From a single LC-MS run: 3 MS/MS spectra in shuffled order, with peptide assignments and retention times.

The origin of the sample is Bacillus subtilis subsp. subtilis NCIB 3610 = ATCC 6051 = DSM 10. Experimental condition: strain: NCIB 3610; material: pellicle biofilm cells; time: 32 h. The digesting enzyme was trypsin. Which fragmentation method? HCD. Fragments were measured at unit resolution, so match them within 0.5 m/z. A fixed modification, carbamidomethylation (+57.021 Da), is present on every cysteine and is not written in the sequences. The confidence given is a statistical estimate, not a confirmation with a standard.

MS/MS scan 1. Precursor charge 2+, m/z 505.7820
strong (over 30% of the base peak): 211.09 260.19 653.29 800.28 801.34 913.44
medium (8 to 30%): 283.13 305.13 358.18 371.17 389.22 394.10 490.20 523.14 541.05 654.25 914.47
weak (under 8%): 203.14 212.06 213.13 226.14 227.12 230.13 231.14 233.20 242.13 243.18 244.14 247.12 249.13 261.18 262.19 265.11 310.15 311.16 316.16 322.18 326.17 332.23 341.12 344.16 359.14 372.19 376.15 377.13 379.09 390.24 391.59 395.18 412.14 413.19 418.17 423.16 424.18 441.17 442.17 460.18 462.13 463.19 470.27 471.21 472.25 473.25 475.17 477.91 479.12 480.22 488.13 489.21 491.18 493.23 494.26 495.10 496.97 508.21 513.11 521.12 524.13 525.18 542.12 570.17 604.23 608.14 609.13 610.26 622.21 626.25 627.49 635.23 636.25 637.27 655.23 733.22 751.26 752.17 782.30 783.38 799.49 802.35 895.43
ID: PLFYTELK [0.99]
Ion assignments: 260.19 y2+ +LK, 389.22 y3+ +E, 490.20 y4+ +T, 653.29 y5+ +Y, 800.28 y6+ +F, 913.44 y7+ +L, 211.09 b2+ +PL, 358.18 b3+ +F, 622.21 b5+ +YT, 751.26 b6+ +E, 242.13 y2-H2O+, 371.17 y3-H2O+, 472.25 y4-H2O+, 636.25 y5-NH3+, 604.23 b5-H2O+, 733.22 b6-H2O+, 493.23 a4+, 390.24 y3+ isotope, 491.18 y4+ isotope, 637.27 y5-NH3+ isotope, 654.25 y5+ isotope, 752.17 b6+ isotope, 801.34 y6+ isotope, 914.47 y7+ isotope
tR = 41.8 min

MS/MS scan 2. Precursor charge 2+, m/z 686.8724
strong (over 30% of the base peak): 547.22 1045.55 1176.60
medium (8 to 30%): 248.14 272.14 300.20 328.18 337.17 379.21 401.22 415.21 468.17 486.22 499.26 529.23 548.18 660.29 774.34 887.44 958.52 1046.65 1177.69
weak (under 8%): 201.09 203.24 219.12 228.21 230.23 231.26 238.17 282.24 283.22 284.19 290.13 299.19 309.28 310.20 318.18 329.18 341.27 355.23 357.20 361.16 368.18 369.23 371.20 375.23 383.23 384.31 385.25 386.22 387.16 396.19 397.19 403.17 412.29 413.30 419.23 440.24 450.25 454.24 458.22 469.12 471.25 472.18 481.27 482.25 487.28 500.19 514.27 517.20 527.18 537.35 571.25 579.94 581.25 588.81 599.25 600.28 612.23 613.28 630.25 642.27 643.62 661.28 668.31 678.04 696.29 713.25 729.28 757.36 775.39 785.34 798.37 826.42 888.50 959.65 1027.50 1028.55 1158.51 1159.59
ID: PVMSAINLPAMTK [0.99]
Ion assignments: 248.14 y2+ +TK, 379.21 y3+ +M, 450.25 y4+ +A, 547.22 y5+ +P, 660.29 y6+ +L, 774.34 y7+ +N, 887.44 y8+ +I, 958.52 y9+ +A, 1045.55 y10+ +S, 1176.60 y11+ +M, 328.18 b3+ +PVM, 415.21 b4+ +S, 486.22 b5+ +A, 599.25 b6+ +I, 826.42 b8+ +NL, 529.23 y5-H2O+, 642.27 y6-H2O+, 757.36 y7-NH3+, 1027.50 y10-H2O+, 1158.51 y11-H2O+, 1159.59 y11-NH3+, 310.20 b3-H2O+, 397.19 b4-H2O+, 468.17 b5-H2O+, 581.25 b6-H2O+, 696.29 b7-NH3+, 300.20 a3+, 458.22 a5+, 469.12 b5-H2O+ isotope, 487.28 b5+ isotope, 548.18 y5+ isotope, 600.28 b6+ isotope, 661.28 y6+ isotope, 775.39 y7+ isotope, 888.50 y8+ isotope, 959.65 y9+ isotope, 1046.65 y10+ isotope, 1177.69 y11+ isotope
tR = 55.6 min

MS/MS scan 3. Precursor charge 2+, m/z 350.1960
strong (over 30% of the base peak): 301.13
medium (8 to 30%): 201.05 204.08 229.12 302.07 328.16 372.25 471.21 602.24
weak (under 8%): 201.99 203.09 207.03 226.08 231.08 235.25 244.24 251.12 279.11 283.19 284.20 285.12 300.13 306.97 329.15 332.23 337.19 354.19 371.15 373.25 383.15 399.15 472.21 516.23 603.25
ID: PMVAPGK [0.99]
Ion assignments: 204.08 y2+ +GK, 301.13 y3+ +P, 372.25 y4+ +A, 471.21 y5+ +V, 602.24 y6+ +M, 229.12 b2+ +PM, 328.16 b3+ +V, 399.15 b4+ +A, 283.19 y3-H2O+, 354.19 y4-H2O+, 201.05 a2+, 373.25 y4+ isotope, 472.21 y5+ isotope, 603.25 y6+ isotope
tR = 36.5 min